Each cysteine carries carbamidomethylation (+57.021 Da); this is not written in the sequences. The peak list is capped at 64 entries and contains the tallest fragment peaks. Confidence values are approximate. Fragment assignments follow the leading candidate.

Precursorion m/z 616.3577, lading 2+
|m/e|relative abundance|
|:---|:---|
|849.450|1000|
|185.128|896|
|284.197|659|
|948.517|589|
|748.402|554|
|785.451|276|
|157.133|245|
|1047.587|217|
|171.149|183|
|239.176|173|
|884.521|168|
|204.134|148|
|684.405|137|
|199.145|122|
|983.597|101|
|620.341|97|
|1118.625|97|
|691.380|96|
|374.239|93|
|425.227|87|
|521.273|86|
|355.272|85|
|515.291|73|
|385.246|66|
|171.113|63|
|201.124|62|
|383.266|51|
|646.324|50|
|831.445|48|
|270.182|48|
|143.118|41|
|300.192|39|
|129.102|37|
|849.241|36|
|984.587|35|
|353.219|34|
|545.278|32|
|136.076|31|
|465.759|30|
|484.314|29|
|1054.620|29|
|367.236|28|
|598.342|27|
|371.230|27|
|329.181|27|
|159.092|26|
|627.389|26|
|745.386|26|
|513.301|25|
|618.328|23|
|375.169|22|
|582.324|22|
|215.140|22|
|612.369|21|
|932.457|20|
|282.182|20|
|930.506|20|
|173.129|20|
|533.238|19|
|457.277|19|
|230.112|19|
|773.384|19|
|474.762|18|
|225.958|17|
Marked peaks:
m/z 204.134: y2 +GK
m/z 374.239: y4 +GI
m/z 521.273: y5 +M(+15.99)
m/z 620.341: y6 +V
m/z 691.380: y7 +A
m/z 748.402: y8 +G
m/z 849.450: y9 +T
m/z 425.227: y9(2+)
m/z 948.517: y10 +V
m/z 474.762: y10(2+)
m/z 1047.587: y11 +V
m/z 1118.625: y12 +A
m/z 185.128: b2 +IA
m/z 284.197: b3 +V
m/z 383.266: b4 +V
m/z 484.314: b5 +T
m/z 612.369: b7 +GA
m/z 129.102: y1-H2O
m/z 300.192: y3-NH3
m/z 457.277: y5-CH4SO
m/z 684.405: y8-CH4SO
m/z 785.451: y9-CH4SO
m/z 831.445: y9-H2O
m/z 884.521: y10-CH4SO
m/z 930.506: y10-H2O
m/z 465.759: y10-H2O(2+)
m/z 515.291: y11-H2O(2+)
m/z 1054.620: y12-CH4SO
m/z 157.133: a2
m/z 355.272: a4
m/z 143.118: AV-CO internal
m/z 171.113: AV internal
m/z 171.149: VV-CO internal
m/z 173.129: VT-CO internal
m/z 199.145: VV internal
m/z 201.124: VT internal
m/z 230.112: TGA internal
m/z 270.182: AVV internal
m/z 329.181: VTGA internal
m/z 371.230: AVVT internal
m/z 375.169: GAVM(+15.99) internal
Best match: IAVVTGAVM(+15.99)GIGK
Match probability: 99%
Monoisotopic mass: 1230.7006 Da | Error: +0.2 ppm | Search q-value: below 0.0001 | From protein: 15-hydroxyprostaglandin dehydrogenase [NAD(+)] (zgc:56585, A0A2U9B7U9) | Location: 7-19 | Organism: Scophthalmus maximus | Observed mass: 1230.701 Da | Order taken from the database: G10-I11, G12-K13

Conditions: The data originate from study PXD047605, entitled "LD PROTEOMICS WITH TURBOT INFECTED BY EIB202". The sample originates from Scophthalmus maximus. Recorded for this sample: material: liver lipid droplets; time: 48 hours post-injection; treatment: PBS injection (control). Enzyme: trypsin. Mass spectrometer Q Exactive HF, fragmentation HCD.